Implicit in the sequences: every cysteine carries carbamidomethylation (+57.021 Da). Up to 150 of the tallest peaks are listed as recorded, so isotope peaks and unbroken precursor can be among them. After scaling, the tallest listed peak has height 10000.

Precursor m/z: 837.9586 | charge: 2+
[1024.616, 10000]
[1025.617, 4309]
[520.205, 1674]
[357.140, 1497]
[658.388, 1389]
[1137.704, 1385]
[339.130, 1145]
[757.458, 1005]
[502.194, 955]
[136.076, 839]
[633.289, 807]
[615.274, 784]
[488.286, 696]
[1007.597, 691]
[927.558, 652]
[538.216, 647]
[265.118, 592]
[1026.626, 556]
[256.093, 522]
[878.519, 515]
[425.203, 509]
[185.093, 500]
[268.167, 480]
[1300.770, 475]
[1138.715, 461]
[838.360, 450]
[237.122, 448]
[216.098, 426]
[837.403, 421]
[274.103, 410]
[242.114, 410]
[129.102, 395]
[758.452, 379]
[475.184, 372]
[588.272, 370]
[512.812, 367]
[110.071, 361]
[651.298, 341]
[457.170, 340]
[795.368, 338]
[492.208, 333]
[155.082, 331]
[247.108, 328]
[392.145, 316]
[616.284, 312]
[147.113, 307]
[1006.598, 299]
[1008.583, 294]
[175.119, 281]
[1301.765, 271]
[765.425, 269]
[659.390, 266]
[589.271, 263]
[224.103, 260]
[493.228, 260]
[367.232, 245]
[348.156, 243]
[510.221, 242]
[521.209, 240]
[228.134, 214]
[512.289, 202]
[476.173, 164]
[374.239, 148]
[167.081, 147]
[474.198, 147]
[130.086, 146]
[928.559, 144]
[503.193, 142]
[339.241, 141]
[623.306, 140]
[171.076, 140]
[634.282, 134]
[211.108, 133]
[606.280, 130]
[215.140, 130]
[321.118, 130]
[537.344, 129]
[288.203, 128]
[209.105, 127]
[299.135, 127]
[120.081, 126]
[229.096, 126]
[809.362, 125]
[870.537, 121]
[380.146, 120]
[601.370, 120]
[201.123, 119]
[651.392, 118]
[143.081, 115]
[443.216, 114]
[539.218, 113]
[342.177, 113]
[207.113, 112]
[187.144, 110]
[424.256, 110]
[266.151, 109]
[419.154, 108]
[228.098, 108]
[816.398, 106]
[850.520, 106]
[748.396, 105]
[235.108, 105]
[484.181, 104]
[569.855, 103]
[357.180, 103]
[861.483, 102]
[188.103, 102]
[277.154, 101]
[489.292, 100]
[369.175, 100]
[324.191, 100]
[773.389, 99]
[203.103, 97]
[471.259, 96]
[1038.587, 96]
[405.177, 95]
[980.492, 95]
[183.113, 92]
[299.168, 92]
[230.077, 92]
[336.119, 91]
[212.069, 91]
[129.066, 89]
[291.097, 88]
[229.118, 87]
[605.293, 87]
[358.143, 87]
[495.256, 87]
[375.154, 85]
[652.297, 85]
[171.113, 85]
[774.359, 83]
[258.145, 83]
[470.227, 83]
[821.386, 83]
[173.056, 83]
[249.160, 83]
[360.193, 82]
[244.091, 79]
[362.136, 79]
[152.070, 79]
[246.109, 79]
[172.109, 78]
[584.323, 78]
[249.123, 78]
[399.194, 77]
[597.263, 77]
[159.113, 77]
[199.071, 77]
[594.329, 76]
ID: DGTTYLPGIVGLNNIK, 0.99
Cleavages seen: 13 of 15
Neutral mass: 1673.903 Da
Residues whose order the peaks leave open: D1-G2, N14-I15
Peak labels:
129.102,y1-H2O
130.086,y1-NH3
136.076,imm Y
147.113,y1
155.082,int. PG
171.113,int. GI
173.056,b2
185.093,int. TT-H2O
203.103,int. TT
228.134,int. LN
237.122,int. TY-CO
246.109,a3
247.108,int. TY-H2O
249.160,int. YL-CO
256.093,b3-H2O
265.118,int. TY
268.167,int. LPG
274.103,b3
277.154,int. YL
342.177,int. LNN
357.140,b4-H2O
358.143,b4-H2O M+1
367.232,int. PGIV
374.239,y3
375.154,b4
424.256,int. PGIVG
471.259,y4-NH3
488.286,y4
489.292,y4 M+1
510.221,a5
512.812,y10++
520.205,b5-H2O
521.209,b5-H2O M+1
537.344,int. PGIVGL
538.216,b5
539.218,b5 M+1
601.370,y5
623.306,a6
633.289,b6-H2O
651.298,b6
652.297,b6 M+1
658.388,y6
659.390,y6 M+1
757.458,y7
870.537,y8
927.558,y9
928.559,y9 M+1
1007.597,y10-NH3
1024.616,y10
1025.617,y10 M+1
1026.626,y10 M+2
1137.704,y11
1138.715,y11 M+1
1300.770,y12
1301.765,y12 M+1

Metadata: The sample originates from Homo sapiens. Fragment ions were generated by HCD.